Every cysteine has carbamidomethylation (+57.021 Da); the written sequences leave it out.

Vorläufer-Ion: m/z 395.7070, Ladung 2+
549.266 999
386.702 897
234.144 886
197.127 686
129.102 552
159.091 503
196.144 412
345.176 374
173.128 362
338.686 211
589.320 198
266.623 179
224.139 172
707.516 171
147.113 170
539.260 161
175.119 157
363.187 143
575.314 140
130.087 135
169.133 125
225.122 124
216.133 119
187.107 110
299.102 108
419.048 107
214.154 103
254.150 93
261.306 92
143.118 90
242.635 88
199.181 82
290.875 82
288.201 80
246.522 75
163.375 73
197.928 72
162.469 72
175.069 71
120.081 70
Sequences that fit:
  QIWESK, probability 0.98
Cleavages seen: 4 of 5 | Protein: Golgin subfamily B member 1 (GOLGB1, Q14789) | Taxon: Homo sapiens | Observed mass: 789.399 Da | Residues whose order the peaks leave open: Q1-I2
Peak identities:
y1: 147.113
y2: 234.144
y3: 363.187
y4: 549.266
y1-H2O: 129.102
y1-NH3: 130.087
y2-H2O: 216.133
y3-H2O: 345.176
y4-NH3 2+: 266.623
b2-H2O: 224.139
b2-NH3: 225.122
b4-H2O: 539.260
a2: 214.154
p-H2O 2+: 386.702
imm W: 159.091

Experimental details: The sample was prepared from Homo sapiens. Protease for the digest: trypsin. Precursor fragmentation: HCD.